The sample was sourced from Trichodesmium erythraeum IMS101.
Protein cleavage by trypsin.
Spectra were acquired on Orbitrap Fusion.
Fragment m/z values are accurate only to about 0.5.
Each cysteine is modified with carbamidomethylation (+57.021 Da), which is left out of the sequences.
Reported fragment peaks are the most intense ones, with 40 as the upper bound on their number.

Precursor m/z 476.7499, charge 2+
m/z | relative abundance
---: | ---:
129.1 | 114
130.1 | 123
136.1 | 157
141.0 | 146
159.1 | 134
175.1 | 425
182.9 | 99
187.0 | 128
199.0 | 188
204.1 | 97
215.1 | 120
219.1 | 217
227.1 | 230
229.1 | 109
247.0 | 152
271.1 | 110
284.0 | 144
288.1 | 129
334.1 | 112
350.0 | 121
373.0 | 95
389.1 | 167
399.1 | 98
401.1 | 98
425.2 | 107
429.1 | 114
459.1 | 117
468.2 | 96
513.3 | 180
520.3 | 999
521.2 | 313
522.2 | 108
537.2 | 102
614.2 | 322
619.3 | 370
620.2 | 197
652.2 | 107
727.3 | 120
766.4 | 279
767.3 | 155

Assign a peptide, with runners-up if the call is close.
{"ADFVMTLR": "almost certain"}

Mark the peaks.
159.1 [a2+]; 175.1 [y1+]; 187.0 [b2+]; 271.1 [y2-NH3+]; 288.1 [y2+]; 334.1 [b3+]; 389.1 [y3+]; 520.3 [y4+]; 521.2 [y4+ isotope]; 619.3 [y5+]; 620.2 [y5+ isotope]; 766.4 [y6+]; 767.3 [y6+ isotope]

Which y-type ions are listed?
y1, y2, y3, y4, y5 and y6.

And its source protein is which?
Aspartate carbamoyltransferase catalytic subunit (pyrB, Q10WL4), residues 237 to 244.

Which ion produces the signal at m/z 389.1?
The peak at m/z 389.1 is y3+: the last 3 residues (TLR), charge 1+.